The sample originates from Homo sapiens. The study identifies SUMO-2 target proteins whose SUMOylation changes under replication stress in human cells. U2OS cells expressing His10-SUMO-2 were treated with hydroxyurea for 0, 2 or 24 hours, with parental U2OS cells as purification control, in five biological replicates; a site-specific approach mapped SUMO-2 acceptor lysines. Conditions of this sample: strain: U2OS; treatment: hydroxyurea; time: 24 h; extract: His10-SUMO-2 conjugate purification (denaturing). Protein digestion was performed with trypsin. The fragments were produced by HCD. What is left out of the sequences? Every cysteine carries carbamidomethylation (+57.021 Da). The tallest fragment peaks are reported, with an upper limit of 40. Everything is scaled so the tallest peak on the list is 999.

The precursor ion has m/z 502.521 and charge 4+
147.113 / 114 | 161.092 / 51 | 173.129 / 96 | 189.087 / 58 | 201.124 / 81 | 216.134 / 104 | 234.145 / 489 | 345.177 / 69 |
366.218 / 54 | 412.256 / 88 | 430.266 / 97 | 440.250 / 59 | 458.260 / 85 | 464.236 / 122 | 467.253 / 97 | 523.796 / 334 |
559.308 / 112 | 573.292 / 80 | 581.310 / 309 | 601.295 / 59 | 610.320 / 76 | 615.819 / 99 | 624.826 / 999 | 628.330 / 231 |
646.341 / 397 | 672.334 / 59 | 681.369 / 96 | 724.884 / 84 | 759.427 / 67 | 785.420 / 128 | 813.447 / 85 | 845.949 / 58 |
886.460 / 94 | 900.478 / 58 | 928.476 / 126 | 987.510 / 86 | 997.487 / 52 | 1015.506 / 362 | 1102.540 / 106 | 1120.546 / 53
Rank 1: STKLESLSDLERALTESK
Est. probability: 0.99
Alternatives: none in contention
Modified residues: none; Formula: C84H147N23O33; Theoretical neutral mass: 2006.0532 Da; Intensity explained: 74%; Source protein: Lysine-specific demethylase 5B (KDM5B, Q9UGL1); Location: 1119-1136; Species: Homo sapiens; Measured neutral mass: 2006.055 Da; Residues whose order the peaks leave open: S1-T2, E11-L14, T15-E16
Peak annotations: y1+ 147.113, a2+ 161.092, internal SL-CO 173.129, b2+ 189.087, internal SL 201.124, y2-H2O+ 216.134, y2+ 234.145, y3-H2O+ 345.177, b4-H2O+ 412.256, b4+ 430.266, internal KLES 458.260, y4+ 464.236, y8++ 467.253, y9++ 523.796, b5+ 559.308, y10++ 581.310, y11-H2O++ 615.819, y11++ 624.826, b6-H2O+ 628.330, b6+ 646.341, y12++ 681.369, y13++ 724.884, b7+ 759.427, y15++ 845.949